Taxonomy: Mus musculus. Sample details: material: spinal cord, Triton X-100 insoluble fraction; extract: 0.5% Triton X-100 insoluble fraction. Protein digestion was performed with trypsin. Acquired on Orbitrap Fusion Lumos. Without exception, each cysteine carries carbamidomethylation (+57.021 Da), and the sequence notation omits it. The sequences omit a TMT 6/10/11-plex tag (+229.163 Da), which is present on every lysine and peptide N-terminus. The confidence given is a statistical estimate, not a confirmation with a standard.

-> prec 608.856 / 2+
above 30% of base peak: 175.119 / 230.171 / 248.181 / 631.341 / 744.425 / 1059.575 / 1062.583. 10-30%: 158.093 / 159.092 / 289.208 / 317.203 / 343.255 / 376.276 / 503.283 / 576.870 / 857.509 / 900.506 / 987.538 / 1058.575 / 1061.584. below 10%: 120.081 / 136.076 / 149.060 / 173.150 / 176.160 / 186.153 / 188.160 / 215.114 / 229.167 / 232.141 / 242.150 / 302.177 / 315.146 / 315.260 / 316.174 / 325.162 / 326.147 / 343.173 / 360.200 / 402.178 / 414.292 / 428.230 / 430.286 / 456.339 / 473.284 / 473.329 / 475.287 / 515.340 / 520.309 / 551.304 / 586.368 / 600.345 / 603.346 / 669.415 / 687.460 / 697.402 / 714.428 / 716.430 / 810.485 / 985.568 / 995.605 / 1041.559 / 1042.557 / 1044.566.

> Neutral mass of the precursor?
(m/z − 1.00728) × 2 = 1215.697 Da.

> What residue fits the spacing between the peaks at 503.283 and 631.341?
Gap of 128.058 observed, consistent with residue mass 128.059 for glutamine (Q).

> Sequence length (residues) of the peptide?
Number of residues: 8.

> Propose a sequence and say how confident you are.
SWQLLQGR
Certainty: secure, 99%

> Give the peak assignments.
| m/z | ion |
|---|---|
| 158.093 | y1-NH3 |
| 159.092 | Imm-W |
| 175.119 | y1 |
| 215.114 | y2-NH3 |
| 230.171 | tag ion |
| 232.141 | y2 |
| 289.208 | a1 |
| 317.203 | b1 |
| 343.173 | y3-NH3 |
| 360.200 | y3 |
| 428.230 | internal WQL |
| 473.284 | y4 |
| 475.287 | a2 |
| 503.283 | b2 |
| 586.368 | y5 |
| 600.345 | precursor-NH3++ |
| 603.346 | a3 |
| 631.341 | b3 |
| 697.402 | y6-NH3 |
| 714.428 | y6 |
| 716.430 | a4 |
| 744.425 | b4 |
| 857.509 | b5 |
| 900.506 | y7 |
| 985.568 | b6 |

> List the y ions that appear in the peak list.
y1, y2, y3, y4, y5, y6 and y7.